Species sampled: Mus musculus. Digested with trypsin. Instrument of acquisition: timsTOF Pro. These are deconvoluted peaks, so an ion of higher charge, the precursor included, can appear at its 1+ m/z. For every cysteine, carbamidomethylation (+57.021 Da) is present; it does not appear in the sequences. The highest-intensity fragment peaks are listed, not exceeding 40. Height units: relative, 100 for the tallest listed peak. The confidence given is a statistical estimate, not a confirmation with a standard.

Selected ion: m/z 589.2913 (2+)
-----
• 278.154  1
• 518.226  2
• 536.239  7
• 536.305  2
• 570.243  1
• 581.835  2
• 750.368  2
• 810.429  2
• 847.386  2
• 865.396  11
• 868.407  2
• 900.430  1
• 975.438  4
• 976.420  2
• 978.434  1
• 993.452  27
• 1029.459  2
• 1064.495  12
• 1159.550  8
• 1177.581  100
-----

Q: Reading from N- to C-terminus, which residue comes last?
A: K = lysine.

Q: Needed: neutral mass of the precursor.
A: In daltons, 1176.568, from (m/z − 1.00728) × 2.

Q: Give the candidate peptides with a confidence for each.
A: {"LAQDK[hydroxyisobutyryl]EEMK": 0.90}

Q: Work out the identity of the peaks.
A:
278.154: y2
518.226: y4-18
536.239: y4
750.368: y5
847.386: y6-18
865.396: y6
900.430: b7
975.438: y7-18
976.420: y7-17
993.452: y7
1064.495: y8
1177.581: precursor

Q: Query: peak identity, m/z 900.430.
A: The ion b7 gives the peak at m/z 900.430; it corresponds to the first 7 residues (LAQDKEE), charge 1+.